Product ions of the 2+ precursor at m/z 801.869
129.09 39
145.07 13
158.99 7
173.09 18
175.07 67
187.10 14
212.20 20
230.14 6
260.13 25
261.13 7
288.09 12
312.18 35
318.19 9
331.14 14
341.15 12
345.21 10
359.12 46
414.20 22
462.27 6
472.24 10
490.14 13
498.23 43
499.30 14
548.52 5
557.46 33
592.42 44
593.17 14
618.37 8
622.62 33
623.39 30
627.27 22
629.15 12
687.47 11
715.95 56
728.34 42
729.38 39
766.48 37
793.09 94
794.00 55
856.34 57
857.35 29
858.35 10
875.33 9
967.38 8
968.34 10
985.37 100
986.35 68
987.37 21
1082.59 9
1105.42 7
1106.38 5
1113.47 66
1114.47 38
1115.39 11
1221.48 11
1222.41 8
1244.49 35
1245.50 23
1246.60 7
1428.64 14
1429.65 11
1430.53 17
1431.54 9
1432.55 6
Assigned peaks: {"a2": 145.07, "imm. W": 158.99, "b2": 173.09, "y1": 175.07, "b3-H2O": 212.20, "b3": 230.14, "y2": 312.18, "a4": 331.14, "b4-H2O": 341.15, "b4": 359.12, "a5": 462.27, "b5-H2O": 472.24, "b5": 490.14, "y3": 498.23, "y3 isotope": 499.30, "y8-H2O^2": 548.52, "y8^2": 557.46, "b6": 618.37, "y9^2": 622.62, "y4": 627.27, "y10^2": 687.47, "y11^2": 715.95, "y5": 728.34, "y12^2": 766.48, "prec-H2O^2": 793.09, "y6": 856.34, "b8": 875.33, "y7-H2O": 967.38, "y7-NH3": 968.34, "y7": 985.37, "y7 isotope": 986.35, "b10": 1105.42, "b10 isotope": 1106.38, "y8": 1113.47, "y8 isotope": 1114.47, "y9": 1244.49, "y9 isotope": 1245.50, "b12": 1428.64, "b12 isotope": 1429.65, "y11": 1430.53, "y11 isotope": 1431.54}
Hits:
- ATGEMKEQTEWHR, probability 0.99
Molecular formula: C67H103N21O23S
Calculated monoisotopic mass: 1601.7256 Da
Explained intensity: 72%
Cleavages seen: 12 of 12
Measured neutral mass: 1601.723 Da
Order not shown by the fragments: none

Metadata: Proteolytic enzyme: trypsin. Acquired on Orbitrap Fusion with HCD. Fragment masses are of low resolution, good to about 0.5 m/z.